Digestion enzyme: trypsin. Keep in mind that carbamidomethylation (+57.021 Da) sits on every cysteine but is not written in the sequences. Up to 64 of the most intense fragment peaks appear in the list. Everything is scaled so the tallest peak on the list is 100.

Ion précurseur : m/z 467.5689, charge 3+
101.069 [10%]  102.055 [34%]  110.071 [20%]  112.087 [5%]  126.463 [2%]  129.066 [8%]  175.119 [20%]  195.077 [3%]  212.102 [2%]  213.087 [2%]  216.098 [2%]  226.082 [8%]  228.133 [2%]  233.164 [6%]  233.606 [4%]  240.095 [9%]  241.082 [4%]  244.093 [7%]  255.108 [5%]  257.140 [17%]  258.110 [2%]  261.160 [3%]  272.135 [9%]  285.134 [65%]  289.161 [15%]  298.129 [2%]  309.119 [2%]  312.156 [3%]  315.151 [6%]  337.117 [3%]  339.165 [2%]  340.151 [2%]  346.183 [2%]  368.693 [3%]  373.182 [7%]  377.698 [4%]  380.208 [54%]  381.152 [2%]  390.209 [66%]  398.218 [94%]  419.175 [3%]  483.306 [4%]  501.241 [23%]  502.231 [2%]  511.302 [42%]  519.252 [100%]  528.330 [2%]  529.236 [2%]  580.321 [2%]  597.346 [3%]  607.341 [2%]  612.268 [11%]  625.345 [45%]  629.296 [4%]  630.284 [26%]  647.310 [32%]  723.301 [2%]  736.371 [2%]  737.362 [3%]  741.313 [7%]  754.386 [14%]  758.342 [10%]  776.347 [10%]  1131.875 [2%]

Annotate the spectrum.
| m/z | ion |
|---|---|
| 175.119 | y1 |
| 289.161 | y2 |
| 390.209 | y3 |
| 519.252 | y4 |
| 647.310 | y5 |
| 776.347 | y6 |
| 285.134 | b2 |
| 398.218 | b3 |
| 511.302 | b4 |
| 625.345 | b5 |
| 754.386 | b6 |
| 377.698 | b6++ |
| 272.135 | y2-NH3 |
| 373.182 | y3-NH3 |
| 501.241 | y4-H2O |
| 629.296 | y5-H2O |
| 630.284 | y5-NH3 |
| 315.151 | y5-H2O++ |
| 758.342 | y6-H2O |
| 380.208 | b3-H2O |
| 736.371 | b6-H2O |
| 737.362 | b6-NH3 |
| 368.693 | b6-H2O++ |
| 257.140 | a2 |
| 483.306 | a4 |
| 597.346 | a5 |
| 216.098 | internal-TN |
| 226.082 | internal-NE-H2O |
| 228.133 | internal-LN |
| 233.164 | internal-FI-CO |
| 244.093 | internal-NE |
| 258.110 | internal-EQ |
| 261.160 | internal-FI |
| 102.055 | imm E |
| 110.071 | imm H |
| 112.087 | imm R-NH3 |

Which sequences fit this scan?
HFILNEQETNR 99%

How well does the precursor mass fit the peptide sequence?
We calculate m/z 467.5688, so the error is +0.3 ppm.

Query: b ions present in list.
b2, b3, b4, b5 and b6.

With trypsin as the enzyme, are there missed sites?
No missed cleavages.

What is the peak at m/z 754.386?
It is b6 at m/z 754.386: the first 6 residues (HFILNE), charge 1+.